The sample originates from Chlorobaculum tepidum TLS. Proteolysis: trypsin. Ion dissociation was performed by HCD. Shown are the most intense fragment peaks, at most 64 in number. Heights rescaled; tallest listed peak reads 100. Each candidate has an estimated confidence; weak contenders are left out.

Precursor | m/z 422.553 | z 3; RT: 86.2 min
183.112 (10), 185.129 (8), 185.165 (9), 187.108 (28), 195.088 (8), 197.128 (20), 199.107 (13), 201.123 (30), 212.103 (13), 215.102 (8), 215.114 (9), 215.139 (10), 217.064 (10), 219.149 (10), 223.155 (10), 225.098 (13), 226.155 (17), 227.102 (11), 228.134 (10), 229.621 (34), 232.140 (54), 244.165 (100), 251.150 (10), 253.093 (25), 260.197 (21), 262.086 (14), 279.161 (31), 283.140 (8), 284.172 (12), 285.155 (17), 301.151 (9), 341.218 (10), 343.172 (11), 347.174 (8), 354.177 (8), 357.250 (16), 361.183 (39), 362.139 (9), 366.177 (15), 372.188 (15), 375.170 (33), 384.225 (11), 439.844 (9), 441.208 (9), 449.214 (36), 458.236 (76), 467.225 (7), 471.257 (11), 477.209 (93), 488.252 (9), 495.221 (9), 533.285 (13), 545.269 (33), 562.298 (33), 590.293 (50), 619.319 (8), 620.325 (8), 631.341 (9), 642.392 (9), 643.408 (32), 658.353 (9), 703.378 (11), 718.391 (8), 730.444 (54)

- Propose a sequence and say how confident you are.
  ELDHILSPEGR, 99%

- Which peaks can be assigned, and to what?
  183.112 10 unknown
185.129 8 unknown
185.165 9 unknown
187.108 28 unknown
195.088 8 unknown
197.128 20 unknown
199.107 13 unknown
201.123 30 unknown
212.103 13 unknown
215.102 8 unknown
215.114 9 y2-NH3
215.139 10 a2
217.064 10 unknown
219.149 10 unknown
223.155 10 unknown
225.098 13 unknown
226.155 17 unknown
227.102 11 unknown
228.134 10 unknown
229.621 34 y4^2+
232.140 54 y2
244.165 100 unknown
251.150 10 unknown
253.093 25 unknown
260.197 21 unknown
262.086 14 unknown
279.161 31 unknown
283.140 8 unknown
284.172 12 unknown
285.155 17 unknown
301.151 9 unknown
341.218 10 unknown
343.172 11 y3-H2O
347.174 8 unknown
354.177 8 unknown
357.250 16 unknown
361.183 39 y3
362.139 9 unknown
366.177 15 int LDH
372.188 15 unknown
375.170 33 unknown
384.225 11 unknown
439.844 9 unknown
441.208 9 y4-NH3
449.214 36 unknown
458.236 76 y4
467.225 7 a4
471.257 11 unknown
477.209 93 b4-H2O
488.252 9 unknown
495.221 9 b4
533.285 13 unknown
545.269 33 y5
562.298 33 unknown
590.293 50 b5-H2O
619.319 8 unknown
620.325 8 unknown
631.341 9 unknown
642.392 9 unknown
643.408 32 unknown
658.353 9 y6
703.378 11 b6-H2O
718.391 8 unknown
730.444 54 unknown

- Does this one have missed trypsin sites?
  No, none.

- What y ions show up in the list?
  y2, y3, y4, y5 and y6.